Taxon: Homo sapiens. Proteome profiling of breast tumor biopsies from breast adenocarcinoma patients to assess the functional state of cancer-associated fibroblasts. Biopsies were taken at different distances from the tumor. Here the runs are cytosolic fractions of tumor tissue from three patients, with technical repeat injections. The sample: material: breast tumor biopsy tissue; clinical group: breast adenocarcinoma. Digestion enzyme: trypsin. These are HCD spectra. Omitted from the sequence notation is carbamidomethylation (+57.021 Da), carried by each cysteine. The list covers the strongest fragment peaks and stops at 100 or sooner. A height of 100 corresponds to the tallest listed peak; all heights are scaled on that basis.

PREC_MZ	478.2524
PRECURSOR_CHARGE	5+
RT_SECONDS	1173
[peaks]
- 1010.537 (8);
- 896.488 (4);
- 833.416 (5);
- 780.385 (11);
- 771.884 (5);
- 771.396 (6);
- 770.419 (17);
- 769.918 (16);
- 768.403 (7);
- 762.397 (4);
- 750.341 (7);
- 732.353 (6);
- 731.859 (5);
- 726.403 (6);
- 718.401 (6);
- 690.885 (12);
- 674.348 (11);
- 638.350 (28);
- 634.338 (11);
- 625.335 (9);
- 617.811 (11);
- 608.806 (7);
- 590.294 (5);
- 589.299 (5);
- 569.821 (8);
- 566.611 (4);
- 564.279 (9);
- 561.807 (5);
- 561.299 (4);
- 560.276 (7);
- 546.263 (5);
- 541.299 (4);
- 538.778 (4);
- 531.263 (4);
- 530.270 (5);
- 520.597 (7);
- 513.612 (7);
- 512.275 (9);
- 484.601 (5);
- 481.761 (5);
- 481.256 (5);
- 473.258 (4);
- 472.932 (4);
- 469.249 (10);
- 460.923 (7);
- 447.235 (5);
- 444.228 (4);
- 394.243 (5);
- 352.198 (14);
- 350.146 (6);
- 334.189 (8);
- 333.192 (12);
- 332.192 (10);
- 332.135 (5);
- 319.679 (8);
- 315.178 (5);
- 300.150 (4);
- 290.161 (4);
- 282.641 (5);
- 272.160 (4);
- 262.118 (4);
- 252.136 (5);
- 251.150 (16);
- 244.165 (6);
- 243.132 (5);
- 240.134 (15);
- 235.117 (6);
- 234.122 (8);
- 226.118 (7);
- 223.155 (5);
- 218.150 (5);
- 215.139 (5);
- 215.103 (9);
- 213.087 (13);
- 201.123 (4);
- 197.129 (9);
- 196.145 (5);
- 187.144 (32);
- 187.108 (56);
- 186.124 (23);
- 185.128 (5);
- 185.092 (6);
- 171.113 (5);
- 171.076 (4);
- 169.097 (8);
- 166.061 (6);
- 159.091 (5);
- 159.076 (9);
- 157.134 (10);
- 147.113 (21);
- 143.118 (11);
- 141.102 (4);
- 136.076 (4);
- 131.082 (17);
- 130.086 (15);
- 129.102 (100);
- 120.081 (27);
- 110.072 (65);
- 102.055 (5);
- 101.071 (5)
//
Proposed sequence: GKFNTSDVSAIEKNKEGLHNAK
Confidence: 0.99
Modified residues: none
Monoisotopic mass: 2386.2241 Da
Error: +0.6 ppm
Species: Homo sapiens
Identified fragments: 102.055 [immonium E], 110.072 [immonium H], 120.081 [immonium F], 129.102 [y1-18], 130.086 [y1-17], 147.113 [y1], 169.097 [b2-17], 186.124 [b2], 201.123 [y2-17], 218.150 [y2], 272.160 [internal-SAI], 315.178 [b3-18], 332.192 [y3], 333.192 [b3], 447.235 [b4], 460.923 [y12(3+)], 469.249 [y4], 484.601 [y13(3+)], 513.612 [y14(3+)], 530.270 [b5-18], 531.263 [b5-17], 561.299 [y10-17(2+)], 569.821 [y10(2+)], 625.335 [y11-18(2+)], 634.338 [y11(2+)], 690.885 [y12(2+)], 726.403 [y13(2+)], 750.341 [b7], 768.403 [y7], 769.918 [y14(2+)], 770.419 [y14(2+)+i], 896.488 [y8], 1010.537 [y9]